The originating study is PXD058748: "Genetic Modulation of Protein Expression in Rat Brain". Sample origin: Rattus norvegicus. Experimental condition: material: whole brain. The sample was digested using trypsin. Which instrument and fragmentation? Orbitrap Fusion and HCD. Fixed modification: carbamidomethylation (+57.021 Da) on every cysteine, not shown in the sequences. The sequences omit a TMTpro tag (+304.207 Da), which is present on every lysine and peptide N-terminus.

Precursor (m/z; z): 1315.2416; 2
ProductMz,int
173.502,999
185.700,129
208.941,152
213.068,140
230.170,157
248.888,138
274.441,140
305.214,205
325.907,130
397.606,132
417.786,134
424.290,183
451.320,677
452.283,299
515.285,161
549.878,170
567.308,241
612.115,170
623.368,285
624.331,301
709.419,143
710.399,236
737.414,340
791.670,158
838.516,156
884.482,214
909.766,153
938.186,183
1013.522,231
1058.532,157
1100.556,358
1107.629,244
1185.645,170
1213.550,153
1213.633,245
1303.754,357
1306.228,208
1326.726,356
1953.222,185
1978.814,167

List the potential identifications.
1. FDGIFESLLPVNGLLSGDK | 99%

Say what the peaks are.
451.32 y1
1100.56 b7
1303.75 y10
1326.73 b9
737.41 b4
624.33 b3
452.28 b1
623.37 y3
1213.63 b8
1107.63 y8
567.31 b2
710.40 y4
1013.52 b6
884.48 b5
1306.23 p-H2O++
305.21 whole tag
424.29 a1
1185.65 a8
709.42 a4

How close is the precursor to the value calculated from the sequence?
theoretical_mz=1315.2403; error=+1.0 ppm.

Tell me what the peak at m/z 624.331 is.
The peak at m/z 624.331 is assigned to b3, which represents the first 3 residues (FDG), charge 1+.